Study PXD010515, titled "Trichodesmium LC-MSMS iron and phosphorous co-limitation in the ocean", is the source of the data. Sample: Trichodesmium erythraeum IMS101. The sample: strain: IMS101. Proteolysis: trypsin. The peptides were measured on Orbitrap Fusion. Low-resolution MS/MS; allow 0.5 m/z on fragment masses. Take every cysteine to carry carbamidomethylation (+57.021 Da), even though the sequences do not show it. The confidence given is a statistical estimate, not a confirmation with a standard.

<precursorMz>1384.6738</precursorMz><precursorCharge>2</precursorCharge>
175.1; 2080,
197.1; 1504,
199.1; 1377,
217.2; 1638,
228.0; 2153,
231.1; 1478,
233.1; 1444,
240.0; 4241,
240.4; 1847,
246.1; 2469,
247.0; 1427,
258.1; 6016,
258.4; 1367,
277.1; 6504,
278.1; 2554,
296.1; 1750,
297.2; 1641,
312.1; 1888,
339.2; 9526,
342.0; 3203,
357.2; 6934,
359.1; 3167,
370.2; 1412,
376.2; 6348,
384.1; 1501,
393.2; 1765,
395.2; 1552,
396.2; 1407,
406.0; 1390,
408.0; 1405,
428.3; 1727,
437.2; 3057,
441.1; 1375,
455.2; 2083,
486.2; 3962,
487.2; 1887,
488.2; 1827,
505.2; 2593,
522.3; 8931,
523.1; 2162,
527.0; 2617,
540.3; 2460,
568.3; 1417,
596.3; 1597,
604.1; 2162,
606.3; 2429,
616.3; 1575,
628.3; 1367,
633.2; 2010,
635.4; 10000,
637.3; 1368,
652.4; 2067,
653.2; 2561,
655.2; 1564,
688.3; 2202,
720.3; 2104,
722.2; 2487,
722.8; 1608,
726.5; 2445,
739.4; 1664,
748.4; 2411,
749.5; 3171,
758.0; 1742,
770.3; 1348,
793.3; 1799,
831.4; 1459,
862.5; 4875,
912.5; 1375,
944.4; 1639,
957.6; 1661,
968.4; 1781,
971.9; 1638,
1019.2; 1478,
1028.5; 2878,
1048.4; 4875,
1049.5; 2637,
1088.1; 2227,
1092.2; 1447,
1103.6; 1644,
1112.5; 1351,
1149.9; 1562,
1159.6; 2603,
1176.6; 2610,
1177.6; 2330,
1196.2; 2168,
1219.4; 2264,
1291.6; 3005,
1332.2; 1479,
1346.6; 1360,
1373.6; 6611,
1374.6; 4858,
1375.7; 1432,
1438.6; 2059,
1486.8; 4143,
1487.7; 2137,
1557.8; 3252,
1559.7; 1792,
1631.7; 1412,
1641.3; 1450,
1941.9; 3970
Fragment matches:
175.1,y1+ +R
246.1,y2+ +A
359.1,y3+ +L
522.3,y4+ +Y
635.4,y5+ +L
748.4,y6+ +L
862.5,y7+ +N
1176.6,y10+ +QGE
258.1,b2+ +EQ
357.2,b3+ +V
633.2,b5+ +FE
228.0,y2-H2O+
505.2,y4-NH3+
1159.6,y10-NH3+
240.0,b2-H2O+
339.2,b3-H2O+
486.2,b4-H2O+
944.4,b8-H2O+
1048.4,y9+ or a10+
523.1,y4+ M+1
1177.6,y10+ M+1
Peptide: EQVFEMPTGGAAIM[Oxidation]NQGENLLYLAR
Assignment confidence: 80%
Other candidates: EQVFEM[Oxidation]PTGGAAIMNQGENLLYLAR, 20%
Localization is not certain.
From protein: Photosystem I reaction center subunit II (Tery_3791, Q10Y37); Residues: 38-62; Taxon: Trichodesmium erythraeum